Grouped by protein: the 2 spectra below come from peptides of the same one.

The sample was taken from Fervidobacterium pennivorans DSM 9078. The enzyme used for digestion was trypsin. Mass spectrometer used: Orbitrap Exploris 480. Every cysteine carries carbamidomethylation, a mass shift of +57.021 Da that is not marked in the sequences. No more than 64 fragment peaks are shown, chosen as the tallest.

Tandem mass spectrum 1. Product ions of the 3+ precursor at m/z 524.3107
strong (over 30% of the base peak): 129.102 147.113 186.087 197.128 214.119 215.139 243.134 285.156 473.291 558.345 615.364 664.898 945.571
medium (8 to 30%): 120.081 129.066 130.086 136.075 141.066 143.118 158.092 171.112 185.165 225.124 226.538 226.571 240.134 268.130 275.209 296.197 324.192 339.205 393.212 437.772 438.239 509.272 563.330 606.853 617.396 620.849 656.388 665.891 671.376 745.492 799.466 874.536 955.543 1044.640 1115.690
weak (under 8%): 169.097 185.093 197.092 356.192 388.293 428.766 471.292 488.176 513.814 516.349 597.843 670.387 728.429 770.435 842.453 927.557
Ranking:
* ELVNAVAEKTQLKK: 99%
Labelled peaks: y1-H2O (129.102), y1-NH3 (130.086), int. AV-CO (143.118), y1 (147.113), int. NA-CO (158.092), int. AV (171.112), int. NA (186.087), int. VN (214.119), a2 (215.139), b2-H2O (225.124), b2 (243.134), y2 (275.209), int. VNA (285.156), b3-H2O (324.192), int. NAVA (356.192), y3 (388.293), y7-H2O 2+ (428.766), y7 2+ (437.772), b4-H2O (438.239), int. KTQL (471.292), y8 2+ (473.291), b5-H2O (509.272), y9-H2O 2+ (513.814), y4 (516.349), y10 2+ (558.345), y11-NH3 2+ (606.853), y11 2+ (615.364), y5 (617.396), y12-NH3 2+ (656.388), y12 2+ (664.898), y6 (745.492), y7 (874.536), y8-H2O (927.557), y8 (945.571), y9 (1044.640), y10 (1115.690)

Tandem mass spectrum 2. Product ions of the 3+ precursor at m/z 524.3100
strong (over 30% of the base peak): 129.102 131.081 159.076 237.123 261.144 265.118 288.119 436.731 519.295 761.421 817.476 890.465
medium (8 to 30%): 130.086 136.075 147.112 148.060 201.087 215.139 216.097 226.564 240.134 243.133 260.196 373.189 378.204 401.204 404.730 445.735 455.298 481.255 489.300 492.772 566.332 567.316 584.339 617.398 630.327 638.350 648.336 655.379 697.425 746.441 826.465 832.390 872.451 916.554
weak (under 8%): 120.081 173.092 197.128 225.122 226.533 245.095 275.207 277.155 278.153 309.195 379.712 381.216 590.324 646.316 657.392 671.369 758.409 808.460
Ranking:
* KELVNAVAEKTQLK: 99%
Labelled peaks: y1-H2O (129.102), y1-NH3 (130.086), y1 (147.112), b2-H2O (240.134), y2 (260.196), b8-NH3 2+ (404.730), y4 (489.300), b5-H2O (566.332), b5-NH3 (567.316), b5 (584.339), y5 (617.398), b6-NH3 (638.350), b6 (655.379), y12 2+ (657.392), y6 (746.441), b8-NH3 (808.460), y7 (817.476), y8 (916.554)

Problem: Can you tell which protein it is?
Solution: Bacterial nucleoid DNA-binding protein (Ferpe_0009, H9U9H9).

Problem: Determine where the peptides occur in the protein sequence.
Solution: KELVNAVAEKTQLK (4-17), ELVNAVAEKTQLKK (5-18).

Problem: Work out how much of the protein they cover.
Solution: They account for 15 of the protein's 91 residues (16%).